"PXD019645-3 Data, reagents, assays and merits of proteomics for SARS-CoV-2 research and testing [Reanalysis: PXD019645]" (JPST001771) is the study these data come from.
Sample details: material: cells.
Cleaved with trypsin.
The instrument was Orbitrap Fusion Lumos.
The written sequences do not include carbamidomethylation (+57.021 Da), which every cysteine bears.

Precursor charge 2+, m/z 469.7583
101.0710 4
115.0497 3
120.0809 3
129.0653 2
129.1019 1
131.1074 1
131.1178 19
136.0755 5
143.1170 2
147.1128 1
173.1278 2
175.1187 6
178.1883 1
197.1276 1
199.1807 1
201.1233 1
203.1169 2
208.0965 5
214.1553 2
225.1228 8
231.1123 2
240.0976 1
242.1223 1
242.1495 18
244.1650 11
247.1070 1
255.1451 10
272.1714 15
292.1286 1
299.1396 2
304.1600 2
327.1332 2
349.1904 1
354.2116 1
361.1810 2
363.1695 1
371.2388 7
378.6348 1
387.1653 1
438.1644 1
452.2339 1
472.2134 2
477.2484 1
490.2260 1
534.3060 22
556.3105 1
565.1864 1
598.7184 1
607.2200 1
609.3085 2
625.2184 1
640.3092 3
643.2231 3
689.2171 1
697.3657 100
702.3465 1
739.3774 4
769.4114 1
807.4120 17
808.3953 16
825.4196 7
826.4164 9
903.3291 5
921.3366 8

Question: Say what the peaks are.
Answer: y1 at 175.1187; y2 at 272.1714; y3 at 371.2388; y4 at 534.3060; y5 at 697.3657; y5++ at 349.1904; y6 at 825.4196; b2 at 242.1495; y2-NH3 at 255.1451; y3-NH3 at 354.2116; y6-NH3 at 808.3953; b2-NH3 at 225.1228; a2 at 214.1553; internal VP at 197.1276; internal QY at 292.1286; internal YY-CO at 299.1396; internal YY at 327.1332; imm. Q at 101.0710; imm. Y at 136.0755

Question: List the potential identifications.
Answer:
1. LQYYVPR | 0.99

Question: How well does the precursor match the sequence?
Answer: The error is -0.1 ppm relative to the theoretical m/z of 469.7584.

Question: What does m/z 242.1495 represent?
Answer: m/z 242.1495 is b2: the first 2 residues (LQ), charge 1+.